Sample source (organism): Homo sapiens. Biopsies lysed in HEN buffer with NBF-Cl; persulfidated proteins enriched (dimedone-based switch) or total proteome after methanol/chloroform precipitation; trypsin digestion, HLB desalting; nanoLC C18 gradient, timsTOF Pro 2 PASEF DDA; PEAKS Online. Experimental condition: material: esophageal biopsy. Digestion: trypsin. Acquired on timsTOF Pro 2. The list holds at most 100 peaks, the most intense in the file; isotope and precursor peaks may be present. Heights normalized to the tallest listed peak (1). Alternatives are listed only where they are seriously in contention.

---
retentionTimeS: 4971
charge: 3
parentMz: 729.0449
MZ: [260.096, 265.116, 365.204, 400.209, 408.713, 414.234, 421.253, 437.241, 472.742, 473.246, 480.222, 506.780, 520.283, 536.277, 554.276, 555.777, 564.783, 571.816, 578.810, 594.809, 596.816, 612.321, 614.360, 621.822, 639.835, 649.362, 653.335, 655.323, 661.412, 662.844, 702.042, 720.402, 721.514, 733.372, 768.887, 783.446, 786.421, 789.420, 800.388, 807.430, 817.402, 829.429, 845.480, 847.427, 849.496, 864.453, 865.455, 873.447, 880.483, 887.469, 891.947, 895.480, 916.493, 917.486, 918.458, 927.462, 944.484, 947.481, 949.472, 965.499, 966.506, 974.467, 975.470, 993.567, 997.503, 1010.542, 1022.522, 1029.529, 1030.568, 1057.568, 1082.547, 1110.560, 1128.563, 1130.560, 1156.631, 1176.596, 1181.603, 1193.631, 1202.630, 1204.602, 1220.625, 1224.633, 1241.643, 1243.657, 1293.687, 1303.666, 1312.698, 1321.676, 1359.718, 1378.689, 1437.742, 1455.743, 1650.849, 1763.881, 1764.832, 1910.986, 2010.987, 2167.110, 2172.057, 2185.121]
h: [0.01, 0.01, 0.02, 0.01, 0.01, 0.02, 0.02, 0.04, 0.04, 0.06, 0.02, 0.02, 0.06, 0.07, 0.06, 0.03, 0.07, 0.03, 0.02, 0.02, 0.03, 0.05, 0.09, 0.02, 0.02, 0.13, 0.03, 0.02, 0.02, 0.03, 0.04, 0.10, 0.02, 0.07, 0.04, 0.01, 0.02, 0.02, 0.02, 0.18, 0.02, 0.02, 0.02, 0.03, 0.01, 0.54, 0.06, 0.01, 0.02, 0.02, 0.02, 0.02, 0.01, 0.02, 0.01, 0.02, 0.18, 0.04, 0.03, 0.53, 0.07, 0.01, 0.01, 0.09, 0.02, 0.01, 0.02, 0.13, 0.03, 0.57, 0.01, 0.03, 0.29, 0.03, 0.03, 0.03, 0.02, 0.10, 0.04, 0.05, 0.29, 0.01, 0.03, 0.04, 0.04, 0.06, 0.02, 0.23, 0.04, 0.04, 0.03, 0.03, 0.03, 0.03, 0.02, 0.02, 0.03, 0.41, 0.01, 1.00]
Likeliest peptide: KM(ox)KPLDGSALYTGSALDFVR
Match probability: 99%
Alternative assignments: none
Formula: C97H157N25O30S
Precursor error: -5.5 ppm
Intensity explained: 74%
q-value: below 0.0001
Source protein: Collagen alpha-3(VI) chain (COL6A3, P12111)
Observed mass: 2184.113 Da
Order taken from the database: K1-L5, F18-V19
Annotation: [(421.253, "y(3) +FVR"), (536.277, "y(4) +D"), (649.362, "y(5) +L"), (720.402, "y(6) +A"), (807.430, "y(7) +S"), (864.453, "y(8) +G"), (965.499, "y(9) +T"), (1128.563, "y(10) +Y"), (564.783, "y(10)++"), (1241.643, "y(11) +L"), (1312.698, "y(12) +A"), (614.360, "b(5)"), (365.204, "b(6)++ +D"), (786.421, "b(7) +G"), (873.447, "b(8) +S"), (944.484, "b(9) +A"), (472.742, "b(9)++"), (1057.568, "b(10) +L"), (1220.625, "b(11) +Y"), (1321.676, "b(12) +T"), (1378.689, "b(13) +G"), (733.372, "b(14)++ +S"), (768.887, "b(15)++ +A"), (2010.987, "b(19)"), (789.420, "y(7)-H2O"), (847.427, "y(8)-NH3"), (947.481, "y(9)-H2O"), (1110.560, "y(10)-H2O"), (555.777, "y(10)-H2O++"), (1224.633, "y(11)-NH3"), (612.321, "y(11)-H2O++"), (1763.881, "y(17)-H2O"), (880.483, "b(9)-CH4SO"), (927.462, "b(9)-NH3"), (993.567, "b(10)-CH4SO"), (520.283, "b(10)-H2O++"), (1156.631, "b(11)-CH4SO"), (1202.630, "b(11)-H2O"), (1303.666, "b(12)-H2O"), (997.503, "b(19)-NH3++"), (916.493, "a(9)"), (1293.687, "a(12)"), (2185.121, "parent"), (265.116, "internal YT"), (865.455, "y(8) isotope"), (966.506, "y(9) isotope")]